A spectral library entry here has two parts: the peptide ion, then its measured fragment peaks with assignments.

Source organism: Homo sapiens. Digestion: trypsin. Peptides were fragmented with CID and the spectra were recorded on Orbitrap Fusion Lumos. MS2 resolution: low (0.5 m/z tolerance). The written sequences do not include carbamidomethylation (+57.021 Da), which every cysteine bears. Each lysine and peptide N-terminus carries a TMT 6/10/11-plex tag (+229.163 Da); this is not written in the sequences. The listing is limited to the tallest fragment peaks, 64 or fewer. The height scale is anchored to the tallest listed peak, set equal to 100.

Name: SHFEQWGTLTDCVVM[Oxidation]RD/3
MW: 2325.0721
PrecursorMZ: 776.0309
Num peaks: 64
290.3 9 y2
365.8 5 b4++
373.3 7
429.9 39 b5++
437.3 24 y3
454.5 10 b2
472.4 7
501.0 6
508.9 18
523.0 36 b6++
536.4 30 y4
551.4 44 b7++
562.9 5 y9++
580.0 6
593.0 100 b8-H2O++
601.9 44 b8++
604.5 6 y10-H2O++
632.9 7 y11-H2O++
635.5 23 y5
642.0 5 y11++
644.5 9
649.5 64 b9-H2O++
658.6 27 b9++
691.1 6
700.1 34 b10-H2O++
709.0 35 b10++
726.0 31
730.5 19 b4
731.9 80 b16+++
735.0 18 y12++
743.0 6
748.9 30
754.9 20
757.5 14 b11-H2O++
758.4 8
764.3 26
766.5 12 b11++
795.5 28 y6
801.0 6
832.6 6
837.6 5 b12-H2O++
846.6 25 b12++
850.6 20
858.6 36 b5
887.1 7 b13-H2O++
896.1 38 b13++
910.5 52 y7
936.7 10 b14-H2O++
945.7 57 b14++
947.6 7
993.6 5 y8-H2O
1010.2 6 b15-H2O++
1011.5 95 y8
1012.5 8 y8 M+1
1019.1 44 b15++
1044.7 15 b6
1101.7 9 b7
1124.6 25 y9
1202.7 6 b8
1225.7 13 y10
1264.7 14 y11-H2O
1282.7 27 y11
1315.7 5 b9
1468.7 7 y12
Posterior probability: 99%